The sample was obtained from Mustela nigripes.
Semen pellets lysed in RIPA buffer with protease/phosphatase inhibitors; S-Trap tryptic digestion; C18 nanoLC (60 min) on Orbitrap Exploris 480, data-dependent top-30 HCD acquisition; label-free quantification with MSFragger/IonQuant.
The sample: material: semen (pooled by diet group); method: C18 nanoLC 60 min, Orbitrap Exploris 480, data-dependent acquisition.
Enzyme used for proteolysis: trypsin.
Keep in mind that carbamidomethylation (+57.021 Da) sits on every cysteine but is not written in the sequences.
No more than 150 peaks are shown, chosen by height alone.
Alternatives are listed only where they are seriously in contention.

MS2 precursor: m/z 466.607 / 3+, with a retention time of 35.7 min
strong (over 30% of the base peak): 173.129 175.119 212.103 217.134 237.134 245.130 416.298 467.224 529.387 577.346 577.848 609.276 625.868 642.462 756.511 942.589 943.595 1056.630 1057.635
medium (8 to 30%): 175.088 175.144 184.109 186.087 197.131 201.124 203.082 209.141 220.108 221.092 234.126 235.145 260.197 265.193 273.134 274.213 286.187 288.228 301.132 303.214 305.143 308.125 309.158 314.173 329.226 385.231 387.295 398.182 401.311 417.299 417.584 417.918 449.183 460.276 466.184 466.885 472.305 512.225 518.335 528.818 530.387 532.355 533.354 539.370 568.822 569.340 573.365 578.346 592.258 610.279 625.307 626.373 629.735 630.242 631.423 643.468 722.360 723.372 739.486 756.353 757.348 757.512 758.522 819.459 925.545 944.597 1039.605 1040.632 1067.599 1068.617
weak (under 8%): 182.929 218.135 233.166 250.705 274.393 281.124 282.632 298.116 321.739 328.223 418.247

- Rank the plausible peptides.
  FPPNWNILIKR
Confidence: high

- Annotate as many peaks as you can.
  175.12 is y1; 184.11 is internal PN-CO; 212.10 is internal PN; 217.13 is a2; 218.14 is a2 M+1; 245.13 is b2; 265.19 is y4++; 286.19 is y2-NH3; 303.21 is y2; 309.16 is internal PPN; 321.74 is y5++; 385.23 is y9+++; 398.18 is internal PNW; 416.30 is y3; 417.30 is y3 M+1; 417.58 is y10+++; 417.92 is y10+++ M+1; 512.23 is internal PNWN; 528.82 is y8++; 529.39 is y4; 530.39 is y4 M+1; 568.82 is y9-NH3++; 577.35 is y9++; 577.85 is y9++ M+1; 578.35 is y9++ M+2; 609.28 is internal PPNWN; 610.28 is internal PPNWN M+1; 625.31 is internal PNWNI; 625.87 is y10++; 626.37 is y10++ M+1; 642.46 is y5; 643.47 is y5 M+1; 722.36 is internal PPNWNI; 739.49 is y6-NH3; 756.35 is b6; 756.51 is y6; 757.51 is y6 M+1; 758.52 is y6 M+2; 925.55 is y7-NH3; 942.59 is y7; 943.60 is y7 M+1; 944.60 is y7 M+2; 1039.61 is y8-NH3; 1056.63 is y8; 1057.64 is y8 M+1